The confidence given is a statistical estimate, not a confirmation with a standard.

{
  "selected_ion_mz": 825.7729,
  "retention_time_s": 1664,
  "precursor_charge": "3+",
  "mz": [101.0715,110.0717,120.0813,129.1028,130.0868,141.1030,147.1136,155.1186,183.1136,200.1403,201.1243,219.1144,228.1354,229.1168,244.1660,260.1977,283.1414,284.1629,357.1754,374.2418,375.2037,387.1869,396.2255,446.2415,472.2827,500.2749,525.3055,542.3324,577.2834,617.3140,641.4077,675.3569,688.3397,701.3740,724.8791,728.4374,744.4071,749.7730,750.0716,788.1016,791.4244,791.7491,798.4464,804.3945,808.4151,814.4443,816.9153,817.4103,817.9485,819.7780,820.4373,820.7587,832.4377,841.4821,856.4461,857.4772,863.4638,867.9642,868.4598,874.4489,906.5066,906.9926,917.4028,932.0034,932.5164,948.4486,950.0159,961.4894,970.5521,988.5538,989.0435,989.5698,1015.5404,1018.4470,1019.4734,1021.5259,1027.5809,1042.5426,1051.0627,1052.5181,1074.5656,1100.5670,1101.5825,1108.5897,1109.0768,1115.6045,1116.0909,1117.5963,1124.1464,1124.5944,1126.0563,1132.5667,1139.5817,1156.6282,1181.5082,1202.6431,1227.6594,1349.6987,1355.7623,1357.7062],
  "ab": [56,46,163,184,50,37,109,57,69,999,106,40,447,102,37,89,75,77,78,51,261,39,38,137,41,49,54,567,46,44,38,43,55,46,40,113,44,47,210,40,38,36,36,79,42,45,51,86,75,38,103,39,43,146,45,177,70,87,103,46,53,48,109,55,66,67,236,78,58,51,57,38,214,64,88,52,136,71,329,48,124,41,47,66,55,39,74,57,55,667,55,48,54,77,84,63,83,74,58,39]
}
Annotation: a2 (200.1403); y21++ (1124.5944); y5 (542.3324); b2 (228.1354); y20++ (1051.0627); b3 (375.2037); y18++ (950.0159); y19++ (1015.5404); y1-H2O (129.1028); y8 (857.4772); immonium F (120.0813); b4 (446.2415); y10 (1027.5809); y7 (728.4374); y1 (147.1136); y2 (260.1977); y12 (1227.6594); y11 (1156.6282); int. SVP (284.1629); int. PAN (283.1414); y21-NH3++ (1116.0909); b20-H2O++ (1042.5426); y13 (1355.7623); y9 (970.5521); immonium Q (101.0715); y5-NH3 (525.3055); y17++ (906.5066); y3 (374.2418); y1-NH3 (130.0868); b5 (577.2834); b16++ (874.4489); int. FA (219.1144); int. GIES (387.1869); int. PANL (396.2255); y6 (641.4077); precursor-H2O+++ (819.7780)
Possible peptides:
#1 NIFAMSEAQKKAEGIESVPANLK (almost certain, 99%)
PTMs: none
Formula: C108H179N29O35S
Calculated monoisotopic mass: 2474.2839 Da
Explained intensity: 60%
Cleavages seen: 17 of 22
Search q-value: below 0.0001
From protein: Glutamine synthetase (glnA, O59648)
Residues: 374-396
Organism: Methanococcus maripaludis
Precursor neutral mass: 2474.297 Da

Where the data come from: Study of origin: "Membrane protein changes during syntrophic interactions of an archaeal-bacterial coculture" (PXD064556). Species listed for the study: Nitratidesulfovibrio vulgaris str. Hildenborough and Methanococcus maripaludis S2. Conditions of this sample: material: whole cells; medium: CCMA medium, anaerobic, 37 °C; time: stationary phase. The digest was prepared with trypsin. Instrument: Orbitrap Exploris 480, HCD.